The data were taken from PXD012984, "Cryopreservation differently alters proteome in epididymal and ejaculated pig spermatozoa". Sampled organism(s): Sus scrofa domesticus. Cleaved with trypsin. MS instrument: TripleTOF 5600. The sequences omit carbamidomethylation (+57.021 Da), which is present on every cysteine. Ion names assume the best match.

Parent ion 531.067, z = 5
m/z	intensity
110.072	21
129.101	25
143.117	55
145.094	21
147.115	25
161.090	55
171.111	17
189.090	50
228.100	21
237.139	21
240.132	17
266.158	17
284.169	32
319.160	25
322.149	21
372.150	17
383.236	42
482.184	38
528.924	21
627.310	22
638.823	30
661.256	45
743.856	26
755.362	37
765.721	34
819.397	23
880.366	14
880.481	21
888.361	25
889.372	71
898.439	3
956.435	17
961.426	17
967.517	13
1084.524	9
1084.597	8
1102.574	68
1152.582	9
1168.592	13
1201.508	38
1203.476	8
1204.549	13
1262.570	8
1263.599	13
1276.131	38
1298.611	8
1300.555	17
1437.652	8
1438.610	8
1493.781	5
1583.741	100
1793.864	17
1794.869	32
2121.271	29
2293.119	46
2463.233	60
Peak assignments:
147.12 → y1 +K
284.17 → y2 +H
383.24 → y3 +V
627.31 → y5 +ED
755.36 → y6 +Q
1102.57 → y9 +PHL
1262.57 → y10 +C
743.86 → y12++ +SH
1583.74 → y13 +P
1793.86 → y15 +PL
2293.12 → y19
2463.23 → y21 +GI
189.09 → b2 +TS
228.10 → b3-H2O
161.09 → a2
143.12 → GI-CO internal
171.11 → GI internal
322.15 → PSH internal
372.15 → DQQ internal
482.18 → PSHC internal
110.07 → imm. H
1794.87 → y15 M+1
Rank 1: TSGIDQQKPLPSHCPHLQEDVHK, very high
Molecular formula: C113H179N35O37S | Matched intensity: 54% | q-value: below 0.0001 | Order taken from the database: T1-S2, G3-I4, D5-K8, P9-L10, S12-H13, P15-L17, E19-D20